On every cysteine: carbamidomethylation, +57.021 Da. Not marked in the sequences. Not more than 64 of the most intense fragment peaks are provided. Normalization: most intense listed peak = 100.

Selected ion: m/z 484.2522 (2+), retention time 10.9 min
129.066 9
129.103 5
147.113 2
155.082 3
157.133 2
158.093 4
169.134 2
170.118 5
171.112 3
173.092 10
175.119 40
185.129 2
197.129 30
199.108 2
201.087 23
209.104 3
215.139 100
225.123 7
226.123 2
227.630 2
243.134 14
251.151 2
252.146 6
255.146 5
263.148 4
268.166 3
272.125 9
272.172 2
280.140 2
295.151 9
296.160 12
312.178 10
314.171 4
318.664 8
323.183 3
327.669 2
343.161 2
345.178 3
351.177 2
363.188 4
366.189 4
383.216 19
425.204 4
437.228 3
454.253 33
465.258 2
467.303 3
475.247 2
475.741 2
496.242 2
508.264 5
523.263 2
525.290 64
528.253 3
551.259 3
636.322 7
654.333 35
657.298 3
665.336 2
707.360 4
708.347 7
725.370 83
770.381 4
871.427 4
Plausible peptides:
* EIAEAAAHR | almost certain, 99%
Molecular formula: C40H66N14O14; Mass error: +1.6 ppm; Share of listed intensity explained: 83%; Bonds covered: 7 of 8; Measured neutral mass: 966.490 Da; Residues whose order the peaks leave open: E1-I2
Peak identities: 157.133: internal-IA-CO | 158.093: y1-NH3 | 173.092: internal-AE-CO | 175.119: y1 | 185.129: internal-IA | 201.087: internal-AE | 209.104: internal-AH | 215.139: a2 | 225.123: b2-H2O | 227.630: y4(2+) | 243.134: b2 | 263.148: y5(2+) | 272.125: internal-AEA | 280.140: internal-AAH | 295.151: y2-NH3 | 296.160: b3-H2O | 312.178: y2 | 314.171: b3 | 318.664: y6-H2O(2+) | 327.669: y6(2+) | 343.161: internal-AEAA | 351.177: internal-AAAH | 363.188: y7(2+) | 366.189: y3-NH3 | 383.216: y3 | 425.204: b4-H2O | 437.228: y4-NH3 | 454.253: y4 | 475.247: parent-H2O(2+) | 475.741: parent-NH3(2+) | 496.242: b5-H2O | 508.264: y5-NH3 | 525.290: y5 | 636.322: y6-H2O | 654.333: y6 | 707.360: y7-H2O | 708.347: y7-NH3 | 725.370: y7

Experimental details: The sample was prepared from Moorella thermoacetica ATCC 39073. Proteins were digested with trypsin. Acquired on Orbitrap Fusion Lumos with HCD.